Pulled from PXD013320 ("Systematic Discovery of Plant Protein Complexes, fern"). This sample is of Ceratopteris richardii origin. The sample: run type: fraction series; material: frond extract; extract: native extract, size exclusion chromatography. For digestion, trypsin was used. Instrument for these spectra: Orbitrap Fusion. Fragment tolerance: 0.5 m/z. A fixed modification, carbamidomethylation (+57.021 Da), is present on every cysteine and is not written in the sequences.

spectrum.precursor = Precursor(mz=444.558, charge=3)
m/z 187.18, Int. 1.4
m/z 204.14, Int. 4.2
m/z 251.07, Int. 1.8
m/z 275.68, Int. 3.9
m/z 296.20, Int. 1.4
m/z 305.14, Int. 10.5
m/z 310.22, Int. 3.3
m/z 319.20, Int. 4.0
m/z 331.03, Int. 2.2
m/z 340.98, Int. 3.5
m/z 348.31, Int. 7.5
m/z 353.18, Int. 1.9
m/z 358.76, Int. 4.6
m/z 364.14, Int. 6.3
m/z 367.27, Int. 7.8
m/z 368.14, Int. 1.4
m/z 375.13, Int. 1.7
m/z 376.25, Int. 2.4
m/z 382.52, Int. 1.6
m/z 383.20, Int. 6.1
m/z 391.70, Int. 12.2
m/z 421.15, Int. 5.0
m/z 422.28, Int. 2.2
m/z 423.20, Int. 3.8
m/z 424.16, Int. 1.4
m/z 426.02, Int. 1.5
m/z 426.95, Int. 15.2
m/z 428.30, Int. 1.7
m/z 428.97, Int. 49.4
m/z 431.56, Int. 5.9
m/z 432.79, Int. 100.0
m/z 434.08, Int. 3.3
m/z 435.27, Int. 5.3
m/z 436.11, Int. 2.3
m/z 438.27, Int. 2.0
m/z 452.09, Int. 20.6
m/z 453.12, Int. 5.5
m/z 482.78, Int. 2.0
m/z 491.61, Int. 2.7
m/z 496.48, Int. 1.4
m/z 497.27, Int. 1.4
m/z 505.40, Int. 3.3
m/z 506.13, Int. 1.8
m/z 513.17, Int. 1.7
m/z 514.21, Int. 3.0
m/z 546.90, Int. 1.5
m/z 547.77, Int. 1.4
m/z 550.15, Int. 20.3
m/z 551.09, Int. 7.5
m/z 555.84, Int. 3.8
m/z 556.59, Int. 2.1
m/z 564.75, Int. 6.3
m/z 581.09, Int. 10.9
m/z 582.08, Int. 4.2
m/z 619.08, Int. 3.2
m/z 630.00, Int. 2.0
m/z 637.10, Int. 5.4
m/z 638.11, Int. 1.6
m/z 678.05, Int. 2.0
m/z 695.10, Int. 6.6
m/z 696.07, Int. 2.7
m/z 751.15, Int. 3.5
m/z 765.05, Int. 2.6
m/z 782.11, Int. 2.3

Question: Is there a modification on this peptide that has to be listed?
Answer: No.

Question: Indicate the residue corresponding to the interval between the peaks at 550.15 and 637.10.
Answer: Here the gap is 86.95, a match for serine (S) with its residue mass of 87.03.

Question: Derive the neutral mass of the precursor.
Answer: With 1.00728 as the proton mass, (m/z − 1.00728) × 3 = 1330.652 Da.

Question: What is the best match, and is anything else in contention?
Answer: HIIGESNEFTGK, probability 0.99

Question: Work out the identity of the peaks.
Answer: 204.14 [y2], 305.14 [y3], 319.20 [b6^2], 364.14 [b3], 376.25 [b7^2], 391.70 [y7^2], 421.15 [b4], 434.08 [y4-H2O], 452.09 [y4], 453.12 [y4 13C], 514.21 [b9^2], 550.15 [b5], 551.09 [b5 13C], 564.75 [b10^2], 581.09 [y5], 582.08 [y5 13C], 637.10 [b6], 638.11 [b6 13C], 695.10 [y6], 696.07 [y6 13C], 751.15 [b7], 782.11 [y7]

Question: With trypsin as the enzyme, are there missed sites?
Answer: No missed sites.

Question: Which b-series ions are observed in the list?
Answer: b3, b4, b5, b6, b7, b9 and b10.

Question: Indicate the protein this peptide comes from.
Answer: Triosephosphate isomerase, chloroplastic (KP509_11G059200, A0A8T2TTB3), residues 161 to 172.

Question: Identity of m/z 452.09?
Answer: That's y4 at m/z 452.09, in other words the last 4 residues (FTGK), charge 1+.